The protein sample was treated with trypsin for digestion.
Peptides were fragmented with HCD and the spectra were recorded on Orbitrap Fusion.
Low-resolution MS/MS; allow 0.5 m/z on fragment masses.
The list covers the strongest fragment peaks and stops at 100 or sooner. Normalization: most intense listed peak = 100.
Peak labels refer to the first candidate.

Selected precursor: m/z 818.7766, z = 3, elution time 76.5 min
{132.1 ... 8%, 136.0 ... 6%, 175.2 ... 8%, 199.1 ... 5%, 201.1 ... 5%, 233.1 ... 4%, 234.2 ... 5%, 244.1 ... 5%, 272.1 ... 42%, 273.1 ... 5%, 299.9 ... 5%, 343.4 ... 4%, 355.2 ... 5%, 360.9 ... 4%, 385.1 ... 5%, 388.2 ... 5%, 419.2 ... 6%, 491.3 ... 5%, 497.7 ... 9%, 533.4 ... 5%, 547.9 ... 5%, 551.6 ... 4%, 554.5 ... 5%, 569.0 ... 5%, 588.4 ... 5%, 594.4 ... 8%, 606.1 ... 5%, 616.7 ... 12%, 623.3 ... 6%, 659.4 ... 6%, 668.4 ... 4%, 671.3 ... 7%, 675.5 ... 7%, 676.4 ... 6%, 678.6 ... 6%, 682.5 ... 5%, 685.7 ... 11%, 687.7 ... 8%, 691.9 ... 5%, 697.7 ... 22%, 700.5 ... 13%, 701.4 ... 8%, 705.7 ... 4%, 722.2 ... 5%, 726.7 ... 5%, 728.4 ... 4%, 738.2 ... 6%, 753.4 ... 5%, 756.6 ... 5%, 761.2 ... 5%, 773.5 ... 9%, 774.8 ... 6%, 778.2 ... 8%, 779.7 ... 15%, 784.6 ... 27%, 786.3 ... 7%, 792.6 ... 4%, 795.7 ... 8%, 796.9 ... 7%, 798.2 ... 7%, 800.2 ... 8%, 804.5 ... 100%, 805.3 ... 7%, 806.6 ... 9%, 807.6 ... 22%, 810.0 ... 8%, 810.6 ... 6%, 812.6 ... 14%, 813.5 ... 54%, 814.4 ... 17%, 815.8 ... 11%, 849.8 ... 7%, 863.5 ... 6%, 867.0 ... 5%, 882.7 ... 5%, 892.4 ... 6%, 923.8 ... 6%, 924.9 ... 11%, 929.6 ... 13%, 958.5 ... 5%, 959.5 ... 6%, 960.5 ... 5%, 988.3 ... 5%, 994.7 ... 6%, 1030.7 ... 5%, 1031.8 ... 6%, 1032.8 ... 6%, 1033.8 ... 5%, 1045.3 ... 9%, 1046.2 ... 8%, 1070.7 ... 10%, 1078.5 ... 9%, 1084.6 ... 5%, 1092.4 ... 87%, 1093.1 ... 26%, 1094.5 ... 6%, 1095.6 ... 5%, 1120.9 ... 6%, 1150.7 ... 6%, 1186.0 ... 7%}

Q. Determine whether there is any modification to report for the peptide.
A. No, there is none to report.

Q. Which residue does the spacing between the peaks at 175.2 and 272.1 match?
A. Observed difference: 96.9. Matching residue: proline (P). Residue mass: 97.1.

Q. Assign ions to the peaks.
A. y1 +R 175.2, y2 +P 272.1, y5 +RNE 671.3, y10++ 616.7, y16++ 929.6, b2 +TP 199.1, b6 668.4, b10 1094.5, b18+++ 685.7, b19++ +E 1092.4, y13-H2O++ 778.2, b10 isotope 1095.6

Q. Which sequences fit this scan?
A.
- TPIREALTVLEQEGFVRNEPR: secure, 98%

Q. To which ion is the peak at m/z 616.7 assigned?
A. m/z 616.7 is due to y10++, that is, the last 10 residues (QEGFVRNEPR), charge 2+.

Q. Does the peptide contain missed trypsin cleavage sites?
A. 2 (after R4 and R17).

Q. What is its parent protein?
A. Transcriptional regulator, GntR family (TK0001_4912, A0A2N9AVZ8), residues 78 to 98; the same sequence is also encoded elsewhere (other genes: 1).